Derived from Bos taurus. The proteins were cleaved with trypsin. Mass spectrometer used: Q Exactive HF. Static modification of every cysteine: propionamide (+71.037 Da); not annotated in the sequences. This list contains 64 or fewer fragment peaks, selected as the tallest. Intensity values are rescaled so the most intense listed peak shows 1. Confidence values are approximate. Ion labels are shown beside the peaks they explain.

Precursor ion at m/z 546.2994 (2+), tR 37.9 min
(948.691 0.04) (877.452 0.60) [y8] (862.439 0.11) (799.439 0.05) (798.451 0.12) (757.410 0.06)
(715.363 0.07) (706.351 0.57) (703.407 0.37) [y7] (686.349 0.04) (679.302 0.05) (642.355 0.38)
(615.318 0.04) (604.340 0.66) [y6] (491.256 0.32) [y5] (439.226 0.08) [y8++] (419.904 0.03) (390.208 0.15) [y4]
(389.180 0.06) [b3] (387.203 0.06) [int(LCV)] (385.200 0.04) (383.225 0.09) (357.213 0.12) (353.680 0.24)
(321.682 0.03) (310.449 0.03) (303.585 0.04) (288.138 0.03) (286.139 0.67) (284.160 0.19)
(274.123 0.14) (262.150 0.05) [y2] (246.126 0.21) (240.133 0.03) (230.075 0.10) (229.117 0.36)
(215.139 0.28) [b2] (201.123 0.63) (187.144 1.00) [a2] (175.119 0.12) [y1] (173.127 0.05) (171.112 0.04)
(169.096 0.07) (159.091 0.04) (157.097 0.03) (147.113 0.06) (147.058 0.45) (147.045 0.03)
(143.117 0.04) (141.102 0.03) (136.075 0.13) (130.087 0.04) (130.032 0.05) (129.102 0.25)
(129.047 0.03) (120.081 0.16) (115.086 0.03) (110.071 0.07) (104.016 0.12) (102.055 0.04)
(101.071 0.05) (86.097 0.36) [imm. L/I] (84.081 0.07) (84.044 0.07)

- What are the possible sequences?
    TLCVLTGASR, probability 99%

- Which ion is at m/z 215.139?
  It is b2 at m/z 215.139: the first 2 residues (TL), charge 1+.